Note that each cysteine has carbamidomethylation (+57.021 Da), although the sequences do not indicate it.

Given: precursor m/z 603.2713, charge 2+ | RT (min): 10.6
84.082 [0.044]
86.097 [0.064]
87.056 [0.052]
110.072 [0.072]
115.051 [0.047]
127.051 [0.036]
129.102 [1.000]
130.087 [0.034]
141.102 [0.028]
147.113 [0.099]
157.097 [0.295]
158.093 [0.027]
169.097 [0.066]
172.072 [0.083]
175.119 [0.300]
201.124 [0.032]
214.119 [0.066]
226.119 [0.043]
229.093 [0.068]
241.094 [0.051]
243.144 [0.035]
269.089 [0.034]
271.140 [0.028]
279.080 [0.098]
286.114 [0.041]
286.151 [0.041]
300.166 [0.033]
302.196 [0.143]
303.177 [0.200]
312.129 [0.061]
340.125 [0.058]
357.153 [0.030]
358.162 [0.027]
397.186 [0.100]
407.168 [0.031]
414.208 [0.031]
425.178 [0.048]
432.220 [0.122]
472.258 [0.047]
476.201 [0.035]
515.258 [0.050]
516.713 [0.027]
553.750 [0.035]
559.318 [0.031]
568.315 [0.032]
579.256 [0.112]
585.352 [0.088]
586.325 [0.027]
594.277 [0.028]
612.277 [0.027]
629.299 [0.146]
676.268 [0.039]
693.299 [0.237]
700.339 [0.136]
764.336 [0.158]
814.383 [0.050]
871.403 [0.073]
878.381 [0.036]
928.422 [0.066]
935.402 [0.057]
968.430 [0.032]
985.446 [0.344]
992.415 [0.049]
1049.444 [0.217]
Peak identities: immonium N 87.056, GG internal 115.051, a2+ 129.102, b2+ 157.097, y1-NH3+ 158.093, GN internal 172.072, y1+ 175.119, b3+ 214.119, GGN internal 229.093, a4+ 243.144, b4+ 271.140, GGGN internal 286.114, y2-NH3+ 286.151, y2+ 303.177, GNAN internal 357.153, y3-H2O+ 414.208, b6-NH3+ 425.178, y3+ 432.220, y4-CH4SO+ 515.258, y10-NH3++ 516.713, y4+ 579.256, y5-CH4SO+ 629.299, y5-NH3+ 676.268, y5+ 693.299, y6-CH4SO+ 700.339, y6+ 764.336, y7-CH4SO+ 814.383, y8-CH4SO+ 871.403, y7+ 878.381, y9-CH4SO+ 928.422, y8+ 935.402, y10-CH4SO+ 985.446, y9+ 992.415, y10+ 1049.444
Match: GVGGGNANM[Oxidation]EQR [very strong]
PTMs: oxidation on M9 | Backbone bonds with an ion: 10 of 11 | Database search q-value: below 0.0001 | Taxon: Caenorhabditis elegans | Neutral mass: 1204.528 Da | Residues whose order the peaks leave open: G1-V2

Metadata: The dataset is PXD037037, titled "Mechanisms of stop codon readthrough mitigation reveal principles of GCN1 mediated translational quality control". Species listed for the study: Caenorhabditis elegans and Homo sapiens. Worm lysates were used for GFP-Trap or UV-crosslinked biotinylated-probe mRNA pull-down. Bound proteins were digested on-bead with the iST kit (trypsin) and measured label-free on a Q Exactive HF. The proteins underwent trypsin digestion. Measured on Q Exactive HF (HCD).